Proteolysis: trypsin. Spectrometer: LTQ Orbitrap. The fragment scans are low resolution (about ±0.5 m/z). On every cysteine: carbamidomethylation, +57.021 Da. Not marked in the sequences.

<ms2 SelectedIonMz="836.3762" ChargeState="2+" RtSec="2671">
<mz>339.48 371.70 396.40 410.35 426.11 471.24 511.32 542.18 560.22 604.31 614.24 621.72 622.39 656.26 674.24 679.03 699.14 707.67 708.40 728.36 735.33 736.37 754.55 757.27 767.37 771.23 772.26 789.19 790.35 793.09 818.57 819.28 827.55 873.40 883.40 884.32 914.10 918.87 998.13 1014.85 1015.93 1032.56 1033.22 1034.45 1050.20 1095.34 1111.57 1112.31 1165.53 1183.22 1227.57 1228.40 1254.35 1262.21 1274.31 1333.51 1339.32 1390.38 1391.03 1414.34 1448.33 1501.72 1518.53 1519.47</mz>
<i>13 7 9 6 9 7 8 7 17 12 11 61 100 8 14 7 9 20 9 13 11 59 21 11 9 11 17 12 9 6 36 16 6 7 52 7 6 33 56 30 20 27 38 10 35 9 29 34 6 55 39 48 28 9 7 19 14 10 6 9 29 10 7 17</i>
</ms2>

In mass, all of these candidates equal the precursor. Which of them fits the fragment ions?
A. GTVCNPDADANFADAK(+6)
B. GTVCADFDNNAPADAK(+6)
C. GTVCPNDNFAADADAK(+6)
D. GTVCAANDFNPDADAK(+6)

D, which is GTVCAANDFNPDADAK(+6). Number of matched b and y ions: 10 for A, 13 for B, 10 for C and 20 for D.

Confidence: 99%
Peak labels: 622.39 y6, 736.37 y7, 883.40 y8, 998.13 y9, 1112.31 y10, 1183.22 y11, 1254.35 y12, 1414.34 y13, 707.67 y13(2+), 757.27 y14(2+), 560.22 b6, 674.24 b7, 789.19 b8, 1050.20 b10, 1262.21 b12, 1333.51 b13, 1448.33 b14, 1519.47 b15, 1095.34 y10-NH3, 1165.53 y11-H2O, 471.24 b5-H2O, 542.18 b6-H2O, 656.26 b7-H2O, 771.23 b8-H2O, 772.26 b8-NH3, 1033.22 b10-NH3, 884.32 y8 iso1